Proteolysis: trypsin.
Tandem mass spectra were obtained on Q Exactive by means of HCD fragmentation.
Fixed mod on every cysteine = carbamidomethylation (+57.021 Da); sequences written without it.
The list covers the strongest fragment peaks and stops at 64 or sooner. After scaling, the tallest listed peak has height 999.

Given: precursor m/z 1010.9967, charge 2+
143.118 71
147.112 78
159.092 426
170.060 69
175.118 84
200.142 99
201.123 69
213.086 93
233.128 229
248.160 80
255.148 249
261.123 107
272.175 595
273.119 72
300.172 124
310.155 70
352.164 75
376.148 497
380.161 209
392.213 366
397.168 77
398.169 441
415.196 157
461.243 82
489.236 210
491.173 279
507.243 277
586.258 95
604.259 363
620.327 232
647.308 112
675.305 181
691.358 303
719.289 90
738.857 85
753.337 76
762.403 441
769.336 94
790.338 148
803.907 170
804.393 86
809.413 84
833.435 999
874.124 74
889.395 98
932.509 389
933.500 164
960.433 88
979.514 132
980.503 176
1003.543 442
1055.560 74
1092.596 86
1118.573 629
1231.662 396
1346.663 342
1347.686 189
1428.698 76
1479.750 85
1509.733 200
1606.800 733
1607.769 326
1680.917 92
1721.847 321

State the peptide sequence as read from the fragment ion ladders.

With m/z 1010.9967 and charge 2+, the precursor has a neutral mass of 2019.979 Da.

y-ion ladder, read starting at the C-terminus, from H2O plus a proton (19.018):
y1 147.112: +128.094 = K
y2 248.160: +101.048 = T
y4 392.213: +144.053 = possibly G + S
y5 507.243: +115.030 = D
y6 620.327: +113.084 = L/I
y7 691.358: +71.031 = A
y8 762.403: +71.045 = A
y9 833.435: +71.032 = A
y10 932.509: +99.074 = V
y11 1003.543: +71.034 = A
y12 1118.573: +115.030 = D
y13 1231.662: +113.089 = L/I
y15 1509.733: +278.071 = possibly D + Y, or M + M(+15.99)
y16 1606.800: +97.067 = P
y17 1721.847: +115.047 = D
MH+ exceeds the last y ion by 299.14, corresponding to an unresolved gap

The b ladder begins at 1.007 (a proton) and is read from the N-terminus:
b2 300.172: +299.165 = possibly L/I + W
b3 415.196: +115.024 = D
b5 675.305: +260.109 = possibly L/I + M(+15.99), or P + Y
b6 790.338: +115.033 = D

The complement of y 1509.733 lies 163.04 from b 675.305: Y

Reading, N- to C-terminus: (299.165 Da)DPYDLDAVAAALD(144.053 Da)TK (unresolved stretches are given as masses). Any L could be I.

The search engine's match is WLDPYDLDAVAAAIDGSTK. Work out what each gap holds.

Gap 299.165 -> WL (299.163)
Gap 144.053 -> GS (144.053)
Calculated mass 2019.979 Da; observed 2019.979 Da.

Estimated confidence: high
Fragment matches:
y9	833.435
y16	1606.800
y12	1118.573
a2	272.175
internal DPY	376.148
y11	1003.543
y8	762.403
W immonium	159.092
y13	1231.662
y10	932.509
y4	392.213
internal PYDLD	604.259
y14	1346.663
y17	1721.847
y7	691.358
y5	507.243
y6	620.327
internal PY-28	233.128
y5-18	489.236
y15	1509.733
b5	675.305
y16(2+)	803.907
b3	415.196
b6	790.338
b2	300.172
internal PY	261.123
internal DP	213.086
y2	248.160
y1	147.112